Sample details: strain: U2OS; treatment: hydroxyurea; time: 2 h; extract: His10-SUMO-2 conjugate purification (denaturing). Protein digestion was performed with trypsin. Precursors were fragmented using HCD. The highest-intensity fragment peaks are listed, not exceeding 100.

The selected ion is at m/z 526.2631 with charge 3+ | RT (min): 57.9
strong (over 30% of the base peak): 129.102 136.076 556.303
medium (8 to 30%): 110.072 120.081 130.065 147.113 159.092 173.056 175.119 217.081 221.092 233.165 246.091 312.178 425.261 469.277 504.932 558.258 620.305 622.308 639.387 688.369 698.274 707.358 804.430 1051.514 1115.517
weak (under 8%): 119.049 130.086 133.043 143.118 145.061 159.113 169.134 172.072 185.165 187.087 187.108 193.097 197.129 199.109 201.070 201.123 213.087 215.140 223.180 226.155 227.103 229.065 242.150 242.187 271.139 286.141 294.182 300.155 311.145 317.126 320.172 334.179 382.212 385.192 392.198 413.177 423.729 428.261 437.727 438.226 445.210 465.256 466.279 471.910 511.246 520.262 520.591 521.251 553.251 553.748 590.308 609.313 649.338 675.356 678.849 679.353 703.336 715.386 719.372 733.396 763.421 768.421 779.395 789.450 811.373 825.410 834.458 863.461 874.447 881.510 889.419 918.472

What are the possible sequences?
YGIKPEWM(+15.99)MIHR [0.98]

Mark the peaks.
175.119: y1, 312.178: y2, 425.261: y3, 556.303: y4, 703.336: y5, 889.419: y6, 445.210: y6++, 1115.517: y8, 558.258: y8++, 622.308: y9++, 678.849: y10++, 707.358: y11++, 471.910: y11+++, 221.092: b2, 334.179: b3, 688.369: b6, 874.447: b7, 437.727: b7++, 511.246: b8++, 1051.514: y8-CH4SO, 590.308: y9-CH4SO++, 675.356: y11-CH4SO++, 193.097: a2, 504.932: precursor-CH4SO+++, 520.262: precursor-H2O+++, 520.591: precursor-NH3+++, 199.109: internal PE-CO, 226.155: internal KP, 227.103: internal PE, 242.187: internal IK, 110.072: imm(H), 136.076: imm(Y), 159.092: imm(W), 679.353: y10++ isotope